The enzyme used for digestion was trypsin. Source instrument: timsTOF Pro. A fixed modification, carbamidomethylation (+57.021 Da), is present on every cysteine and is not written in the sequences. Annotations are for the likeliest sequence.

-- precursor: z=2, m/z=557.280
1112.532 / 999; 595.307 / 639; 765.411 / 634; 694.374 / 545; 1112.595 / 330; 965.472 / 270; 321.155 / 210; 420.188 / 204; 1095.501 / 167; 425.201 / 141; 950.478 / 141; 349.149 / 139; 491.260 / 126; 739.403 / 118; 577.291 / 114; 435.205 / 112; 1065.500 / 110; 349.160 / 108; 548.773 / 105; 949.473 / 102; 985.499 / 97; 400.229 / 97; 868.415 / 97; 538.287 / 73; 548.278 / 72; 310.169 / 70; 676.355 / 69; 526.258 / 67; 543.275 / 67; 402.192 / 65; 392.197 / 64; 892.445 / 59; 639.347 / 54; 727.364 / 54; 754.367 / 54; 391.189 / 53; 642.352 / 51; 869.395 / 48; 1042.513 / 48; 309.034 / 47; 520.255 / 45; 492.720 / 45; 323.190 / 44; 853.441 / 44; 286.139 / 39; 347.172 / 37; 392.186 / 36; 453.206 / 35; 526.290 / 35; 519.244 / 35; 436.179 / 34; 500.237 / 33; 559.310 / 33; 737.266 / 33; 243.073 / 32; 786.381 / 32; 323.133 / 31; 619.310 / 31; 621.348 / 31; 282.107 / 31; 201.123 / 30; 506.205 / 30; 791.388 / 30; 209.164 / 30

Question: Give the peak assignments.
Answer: 286.139 int GID, 321.155 a4, 349.149 b4, 420.188 b5, 425.201 y3, 538.287 y4, 548.278 p-H2O++, 548.773 p-NH3++, 577.291 y5-H2O, 595.307 y5, 676.355 y6-H2O, 694.374 y6, 765.411 y7, 786.381 b9-H2O, 985.499 y9, 1042.513 y10

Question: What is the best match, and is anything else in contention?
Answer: {"AGGYAVGIDYK": "99%"}

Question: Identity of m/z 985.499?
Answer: What appears at m/z 985.499 is y9, namely the last 9 residues (GYAVGIDYK), charge 1+.

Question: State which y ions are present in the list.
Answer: y3, y4, y5, y6, y7, y9 and y10.

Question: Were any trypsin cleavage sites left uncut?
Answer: None.